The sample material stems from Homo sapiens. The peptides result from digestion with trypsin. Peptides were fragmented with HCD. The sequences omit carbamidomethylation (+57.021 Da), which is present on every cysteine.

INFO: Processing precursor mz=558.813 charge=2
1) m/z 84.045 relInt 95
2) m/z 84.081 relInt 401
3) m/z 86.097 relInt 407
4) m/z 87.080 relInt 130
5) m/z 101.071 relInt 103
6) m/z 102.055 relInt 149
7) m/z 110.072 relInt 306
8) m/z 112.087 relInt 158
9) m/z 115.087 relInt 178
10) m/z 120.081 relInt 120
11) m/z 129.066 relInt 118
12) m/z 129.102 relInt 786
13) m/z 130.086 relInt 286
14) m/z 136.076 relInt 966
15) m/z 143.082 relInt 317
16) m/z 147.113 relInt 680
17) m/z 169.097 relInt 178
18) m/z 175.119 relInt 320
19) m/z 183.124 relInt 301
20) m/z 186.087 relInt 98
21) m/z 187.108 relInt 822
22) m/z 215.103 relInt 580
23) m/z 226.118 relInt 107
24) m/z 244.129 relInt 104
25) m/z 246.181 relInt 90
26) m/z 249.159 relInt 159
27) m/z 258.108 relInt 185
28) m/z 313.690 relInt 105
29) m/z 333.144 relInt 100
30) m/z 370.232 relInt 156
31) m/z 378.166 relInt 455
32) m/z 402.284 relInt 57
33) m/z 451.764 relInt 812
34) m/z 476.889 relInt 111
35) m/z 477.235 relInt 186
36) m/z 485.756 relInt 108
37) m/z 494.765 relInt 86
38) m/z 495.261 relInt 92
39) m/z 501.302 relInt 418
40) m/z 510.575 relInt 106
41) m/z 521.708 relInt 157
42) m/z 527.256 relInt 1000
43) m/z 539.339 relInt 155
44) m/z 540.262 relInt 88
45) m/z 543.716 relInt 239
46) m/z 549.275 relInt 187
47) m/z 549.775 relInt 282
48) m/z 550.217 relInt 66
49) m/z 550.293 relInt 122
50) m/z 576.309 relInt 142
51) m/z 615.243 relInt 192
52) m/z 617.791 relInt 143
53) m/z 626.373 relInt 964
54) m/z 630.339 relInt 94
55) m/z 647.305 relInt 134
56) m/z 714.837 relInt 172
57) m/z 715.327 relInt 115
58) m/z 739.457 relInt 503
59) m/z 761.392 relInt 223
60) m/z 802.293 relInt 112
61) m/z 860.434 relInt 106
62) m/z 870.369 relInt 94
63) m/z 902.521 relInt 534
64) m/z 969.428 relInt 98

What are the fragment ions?
136.076 is imm(Y) | 626.373 is y5 | 187.108 is a2 | 451.764 is y7++ | 129.102 is y1-H2O | 147.113 is y1 | 215.103 is b2 | 902.521 is y7 | 739.457 is y6 | 378.166 is b3 | 501.302 is y8++ | 86.097 is imm(L/I) | 84.081 is imm(K-NH3) | 110.072 is imm(H) | 130.086 is y1-NH3 | 112.087 is imm(R-NH3) | 370.232 is y6++ | 539.339 is y4 | 550.293 is p-NH3++ | 485.756 is b8++ | 313.690 is y5++ | 402.284 is y3

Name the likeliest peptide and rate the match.
DVYISHVRK
Reliability: firm

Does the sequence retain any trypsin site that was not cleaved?
The count is 1, after R8.